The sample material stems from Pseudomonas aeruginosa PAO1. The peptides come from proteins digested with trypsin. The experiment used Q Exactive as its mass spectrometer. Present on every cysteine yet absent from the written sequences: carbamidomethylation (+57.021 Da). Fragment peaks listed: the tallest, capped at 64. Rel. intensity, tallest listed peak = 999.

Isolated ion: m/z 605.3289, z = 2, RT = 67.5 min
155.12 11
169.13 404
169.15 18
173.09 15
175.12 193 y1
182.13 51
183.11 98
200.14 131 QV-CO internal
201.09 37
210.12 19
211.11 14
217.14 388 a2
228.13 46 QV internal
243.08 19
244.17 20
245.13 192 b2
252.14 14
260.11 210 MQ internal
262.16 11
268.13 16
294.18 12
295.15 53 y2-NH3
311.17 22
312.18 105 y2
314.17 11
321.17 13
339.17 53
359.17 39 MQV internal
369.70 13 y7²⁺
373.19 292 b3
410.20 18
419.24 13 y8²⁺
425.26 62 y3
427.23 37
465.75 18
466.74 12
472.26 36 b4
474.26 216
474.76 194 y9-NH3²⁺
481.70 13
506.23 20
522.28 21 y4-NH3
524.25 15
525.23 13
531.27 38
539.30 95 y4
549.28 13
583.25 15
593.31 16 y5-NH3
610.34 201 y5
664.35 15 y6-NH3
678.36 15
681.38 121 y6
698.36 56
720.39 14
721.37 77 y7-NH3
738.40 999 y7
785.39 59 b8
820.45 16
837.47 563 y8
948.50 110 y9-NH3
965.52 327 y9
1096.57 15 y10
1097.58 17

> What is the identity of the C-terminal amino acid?
Arginine [R].

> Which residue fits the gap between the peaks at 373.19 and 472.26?
Peak-to-peak difference 99.07; matches valine (V), residue mass 99.07.

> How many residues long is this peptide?
The peptide has 11 residues.

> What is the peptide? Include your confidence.
LMQVGAANLHR
Certainty: 0.99

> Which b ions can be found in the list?
b2, b3, b4 and b8.